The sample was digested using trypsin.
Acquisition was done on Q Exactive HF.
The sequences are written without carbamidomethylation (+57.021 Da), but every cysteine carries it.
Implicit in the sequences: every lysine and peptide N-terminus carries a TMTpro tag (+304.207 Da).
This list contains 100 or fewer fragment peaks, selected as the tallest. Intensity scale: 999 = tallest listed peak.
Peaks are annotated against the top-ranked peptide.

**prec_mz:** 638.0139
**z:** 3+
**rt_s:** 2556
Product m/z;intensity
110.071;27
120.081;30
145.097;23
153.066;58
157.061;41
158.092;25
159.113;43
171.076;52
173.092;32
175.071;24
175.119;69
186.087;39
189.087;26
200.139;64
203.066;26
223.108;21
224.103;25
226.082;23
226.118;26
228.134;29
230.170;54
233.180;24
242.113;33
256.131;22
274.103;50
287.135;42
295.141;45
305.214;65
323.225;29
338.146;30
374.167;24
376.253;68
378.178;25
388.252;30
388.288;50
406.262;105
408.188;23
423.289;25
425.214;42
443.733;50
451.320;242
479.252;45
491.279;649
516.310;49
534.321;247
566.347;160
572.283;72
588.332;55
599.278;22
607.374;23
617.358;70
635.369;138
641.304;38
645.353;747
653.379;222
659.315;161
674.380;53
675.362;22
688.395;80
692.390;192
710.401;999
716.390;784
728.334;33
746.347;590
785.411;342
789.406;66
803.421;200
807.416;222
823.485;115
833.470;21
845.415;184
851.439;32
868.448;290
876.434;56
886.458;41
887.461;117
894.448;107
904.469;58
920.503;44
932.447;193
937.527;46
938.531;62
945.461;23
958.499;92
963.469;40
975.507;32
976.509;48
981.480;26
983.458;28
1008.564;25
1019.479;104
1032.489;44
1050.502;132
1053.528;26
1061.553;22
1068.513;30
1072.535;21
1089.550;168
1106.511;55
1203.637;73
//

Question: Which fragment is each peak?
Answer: 451.320 is y1+ +K, 566.347 is y2+ +D, 653.379 is y3+ +S, 710.401 is y4+ +G, 823.485 is y5+ +I, 937.527 is y6+ +N, 1008.564 is y7+ +A, 376.253 is b1+ +A, 491.279 is b2+ +D, 588.332 is b3+ +P, 645.353 is b4+ +G, 716.390 is b5+ +A, 803.421 is b6+ +S, 904.469 is b7+ +T, 975.507 is b8+ +A, 1089.550 is b9+ +N, 635.369 is y3-H2O+, 692.390 is y4-H2O+, 920.503 is y6-NH3+, 785.411 is b6-H2O+, 886.458 is b7-H2O+, 617.358 is a4+, 688.395 is a5+, 1061.553 is a9+, 145.097 is int(TA-CO), 158.092 is int(AN-CO), 171.076 is int(ST-H2O), 173.092 is int(TA), 175.071 is int(SD-CO), 186.087 is int(AN), 189.087 is int(ST), 200.139 is int(NI-CO), 203.066 is int(SD), 226.118 is int(PGA), 228.134 is int(NI), 287.135 is int(TAN), 374.167 is int(STAN), 305.214 is whole tag

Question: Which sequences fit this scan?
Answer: ADPGASTANIGSDK (firm, 99%)

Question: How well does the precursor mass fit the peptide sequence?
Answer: The calculated m/z is 638.0138, so the error is +0.2 ppm.

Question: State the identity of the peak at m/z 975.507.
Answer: m/z 975.507 corresponds to b8+, i.e. the first 8 residues (ADPGASTA), charge 1+.

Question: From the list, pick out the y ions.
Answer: y1, y2, y3, y4, y5, y6 and y7.